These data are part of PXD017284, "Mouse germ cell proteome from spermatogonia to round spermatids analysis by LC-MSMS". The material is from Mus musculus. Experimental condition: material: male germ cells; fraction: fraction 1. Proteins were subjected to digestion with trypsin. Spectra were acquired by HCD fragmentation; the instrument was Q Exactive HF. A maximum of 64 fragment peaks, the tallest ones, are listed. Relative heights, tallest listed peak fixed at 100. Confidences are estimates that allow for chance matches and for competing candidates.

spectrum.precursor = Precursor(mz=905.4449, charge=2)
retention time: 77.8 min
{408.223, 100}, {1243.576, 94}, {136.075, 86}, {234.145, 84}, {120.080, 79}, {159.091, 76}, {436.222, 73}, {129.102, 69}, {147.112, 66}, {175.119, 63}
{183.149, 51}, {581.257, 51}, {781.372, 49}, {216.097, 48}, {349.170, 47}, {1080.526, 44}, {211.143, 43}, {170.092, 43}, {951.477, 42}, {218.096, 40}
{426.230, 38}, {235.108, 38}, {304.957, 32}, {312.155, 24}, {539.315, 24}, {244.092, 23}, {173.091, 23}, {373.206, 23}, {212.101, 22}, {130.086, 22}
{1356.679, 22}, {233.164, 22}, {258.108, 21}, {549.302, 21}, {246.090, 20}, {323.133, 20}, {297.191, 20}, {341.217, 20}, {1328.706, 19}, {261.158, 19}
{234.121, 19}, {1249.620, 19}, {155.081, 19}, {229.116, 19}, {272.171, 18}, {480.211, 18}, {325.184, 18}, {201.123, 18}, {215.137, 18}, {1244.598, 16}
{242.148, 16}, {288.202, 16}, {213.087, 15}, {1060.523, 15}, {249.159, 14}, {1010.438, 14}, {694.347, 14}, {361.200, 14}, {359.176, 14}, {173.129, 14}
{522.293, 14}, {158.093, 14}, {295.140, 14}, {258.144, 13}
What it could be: {"EGGPLLYEGISLTMN[Deamidated]SK": "99%"}
Mods: deamidation on N15 | Elemental formula: C79H128N18O28S | Precursor mass error: -6.3 ppm | Bond coverage: 12 of 16 | Source protein: Prolyl 3-hydroxylase 1 (P3h1, Q3V1T4) | Position in protein: 451-467 | Species: Mus musculus | Measured neutral mass: 1808.875 Da | Residues whose order the peaks leave open: E1-G3, P4-L5, G9-I10
Ions assigned: y1 147.112; y2 234.145; y3 349.170; y4 480.211; y5 581.257; y6 694.347; y7 781.372; y9 951.477; y10 1080.526; y11 1243.576; y12 1356.679; b3 244.092; y1-H2O 129.102; y1-NH3 130.086; b4-H2O 323.133; b5-H2O 436.222; b6-H2O 549.302; a3 216.097; internal GGP 212.101; internal GIS 258.144; internal GGPL 325.184; imm Y 136.075